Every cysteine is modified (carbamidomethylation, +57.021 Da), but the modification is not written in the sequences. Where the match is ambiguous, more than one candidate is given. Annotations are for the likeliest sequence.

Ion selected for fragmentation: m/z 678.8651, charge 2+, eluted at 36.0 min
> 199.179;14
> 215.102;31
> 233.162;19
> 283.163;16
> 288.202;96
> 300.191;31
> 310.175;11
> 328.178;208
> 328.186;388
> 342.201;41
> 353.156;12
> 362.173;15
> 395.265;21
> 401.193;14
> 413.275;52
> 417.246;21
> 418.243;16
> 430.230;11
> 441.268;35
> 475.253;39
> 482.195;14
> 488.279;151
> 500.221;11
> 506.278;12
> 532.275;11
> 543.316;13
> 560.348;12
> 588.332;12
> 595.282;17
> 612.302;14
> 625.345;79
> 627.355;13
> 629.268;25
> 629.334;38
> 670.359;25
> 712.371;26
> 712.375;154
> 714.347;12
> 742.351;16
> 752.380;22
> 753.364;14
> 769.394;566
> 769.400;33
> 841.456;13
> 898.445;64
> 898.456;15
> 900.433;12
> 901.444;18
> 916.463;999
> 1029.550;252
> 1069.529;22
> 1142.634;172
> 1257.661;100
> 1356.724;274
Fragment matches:
y2 +LR	288.202
y3 +E	417.246
y4 +A	488.279
y5 +H	625.345
y6 +S	712.375
y7 +G	769.394
y8 +F	916.463
y9 +I	1029.550
y10 +L	1142.634
y11 +D	1257.661
y11²⁺	629.334
b2 +VD	215.102
b3 +L	328.186
b4 +I	441.268
b5 +F	588.332
b10	1069.529
y7-NH3	752.380
y8-H2O	898.456
y9-H2O²⁺	506.278
b3-H2O	310.175
b6-H2O	627.355
a3	300.191
a4	413.275
a5	560.348
p-NH3²⁺	670.359
p	1356.724
int(DLI)	342.201
int(GSHA)	353.156
Proposed sequence: VDLIFGSHAELR (0.99)
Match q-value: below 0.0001
Organism: Caulobacter vibrioides
Measured neutral mass: 1355.716 Da

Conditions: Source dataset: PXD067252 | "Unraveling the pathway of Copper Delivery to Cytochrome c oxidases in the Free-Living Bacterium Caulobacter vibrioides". The sample is from Caulobacter vibrioides NA1000. Sample details: strain: NA1000; material: whole cells. Digest: trypsin. Mass spectrometer: timsTOF Pro.